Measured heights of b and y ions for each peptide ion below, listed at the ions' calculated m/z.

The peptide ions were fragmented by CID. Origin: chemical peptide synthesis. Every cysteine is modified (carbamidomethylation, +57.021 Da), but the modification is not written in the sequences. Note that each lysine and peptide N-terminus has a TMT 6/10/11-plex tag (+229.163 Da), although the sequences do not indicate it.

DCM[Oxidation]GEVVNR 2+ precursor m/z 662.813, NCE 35
345.197 (I=100) <b1>
487.299 (I=100) <y4>
838.327 (I=50) <b5>
980.429 (I=50) <y8>

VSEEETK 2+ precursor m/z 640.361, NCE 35
329.239 (I=42) <b1>
376.276 (I=26) <y1>
416.271 (I=17) <b2>
432.729 (I=2) <y5^2+>
476.245 (I=5) <y6^2+>
477.323 (I=47) <y2>
545.313 (I=42) <b3>
606.366 (I=38) <y3>
674.356 (I=36) <b4>
735.409 (I=47) <y4>
803.398 (I=48) <b5>
864.451 (I=20) <y5>
904.446 (I=17) <b6>
951.483 (I=100) <y6>

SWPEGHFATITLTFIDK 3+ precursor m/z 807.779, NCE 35
376.276 (I=36) <y1>
426.755 (I=2) <y5^2+>
462.232 (I=12) <b6^2+>
491.303 (I=53) <y2>
503.282 (I=3) <b2>
533.821 (I=2) <y7^2+>
535.766 (I=11) <b7^2+>
571.285 (I=30) <b8^2+>
590.363 (I=6) <y8^2+>
604.387 (I=82) <y3>
621.809 (I=26) <b9^2+>
640.887 (I=3) <y9^2+>
676.405 (I=9) <y10^2+>
678.351 (I=29) <b10^2+>
729.377 (I=48) <b4>
749.940 (I=1) <y11^2+>
751.455 (I=55) <y4>
785.417 (I=72) <b12^2+>
786.398 (I=100) <b5>
818.469 (I=3) <y12^2+>
835.941 (I=58) <b13^2+>
846.980 (I=6) <y13^2+>
852.503 (I=62) <y5>
909.475 (I=28) <b14^2+>
911.501 (I=8) <y14^2+>
923.457 (I=7) <b6>
965.587 (I=58) <y6>
1023.530 (I=29) <b16^2+>
1053.067 (I=3) <y16^2+>
1066.635 (I=33) <y7>
1070.526 (I=2) <b7>
1141.563 (I=2) <b8>
1179.719 (I=4) <y8>
1280.766 (I=4) <y9>
1351.803 (I=3) <y10>
1355.695 (I=1) <b10>
1456.742 (I=2) <b11>
1498.872 (I=1) <y11>

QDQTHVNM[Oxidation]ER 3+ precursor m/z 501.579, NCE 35
175.119 (I=31) <y1>
304.162 (I=15) <y2>
401.187 (I=38) <y6^2+>
420.214 (I=100) <b5^2+>
451.197 (I=15) <y3>
451.711 (I=15) <y7^2+>
469.748 (I=46) <b6^2+>
473.256 (I=92) <b2>
515.740 (I=15) <y8^2+>
526.770 (I=15) <b7^2+>
565.240 (I=69) <y4>
600.287 (I=54) <b8^2+>
601.314 (I=38) <b3>
664.308 (I=100) <y5>
702.362 (I=62) <b4>
801.367 (I=15) <y6>